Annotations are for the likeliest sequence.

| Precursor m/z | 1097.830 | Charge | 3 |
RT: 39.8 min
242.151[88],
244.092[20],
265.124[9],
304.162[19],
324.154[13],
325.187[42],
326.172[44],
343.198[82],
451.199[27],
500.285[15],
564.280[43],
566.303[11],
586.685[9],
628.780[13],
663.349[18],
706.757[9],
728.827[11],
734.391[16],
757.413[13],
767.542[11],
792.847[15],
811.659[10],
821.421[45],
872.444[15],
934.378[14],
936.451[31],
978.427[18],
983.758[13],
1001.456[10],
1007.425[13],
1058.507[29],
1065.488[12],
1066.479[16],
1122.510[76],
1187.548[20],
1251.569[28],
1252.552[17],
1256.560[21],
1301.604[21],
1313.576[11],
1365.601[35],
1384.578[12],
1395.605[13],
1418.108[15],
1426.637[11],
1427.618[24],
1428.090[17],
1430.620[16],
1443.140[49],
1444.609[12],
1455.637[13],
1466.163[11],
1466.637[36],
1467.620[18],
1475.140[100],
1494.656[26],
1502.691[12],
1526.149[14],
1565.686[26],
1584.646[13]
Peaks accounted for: [(304.16, "y2"), (451.20, "y3"), (564.28, "y4"), (663.35, "y5"), (734.39, "y6"), (821.42, "y7"), (936.45, "y8"), (1065.49, "y9"), (1122.51, "y10"), (1251.57, "y11"), (1365.60, "y12"), (1494.66, "y13"), (1565.69, "y14"), (1313.58, "y23++"), (1426.64, "y25++"), (1475.14, "y26++"), (983.76, "y26+++"), (242.15, "b2"), (343.20, "b3"), (500.29, "y4-CH4SO"), (1301.60, "y12-CH4SO"), (1418.11, "y25-NH3++"), (1443.14, "y26-CH4SO++"), (1466.64, "y26-NH3++"), (325.19, "b3-H2O"), (326.17, "b3-NH3"), (244.09, "QD internal"), (324.15, "PPE internal")]
Best candidate: QLTPPEGSSK(+114.04)SEQDQAENEGEDSAVLM(+15.99)ER
Assignment confidence: 0.99
Mods: a diglycine remnant of ubiquitin on K10 and oxidation on M27 | Molecular formula: C131H211N39O58S | Calculated mass: 3290.4481 Da | Matched intensity: 68% | Cleavages seen: 17 of 28 | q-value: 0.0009 | Observed mass: 3290.468 Da | Order not fixed by the main ion series: Q1-L2, P5-E6, G7-Q15, E28-R29

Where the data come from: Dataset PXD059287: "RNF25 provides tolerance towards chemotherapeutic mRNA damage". Taxonomy: Homo sapiens. Sample details: strain: HAP1; material: cells; dose: 5 µM; time: 4 hours; extract: diGly (ubiquitin remnant) peptide enrichment. Digestion protease: trypsin. MS2 spectra: HCD, acquired on Q Exactive Plus.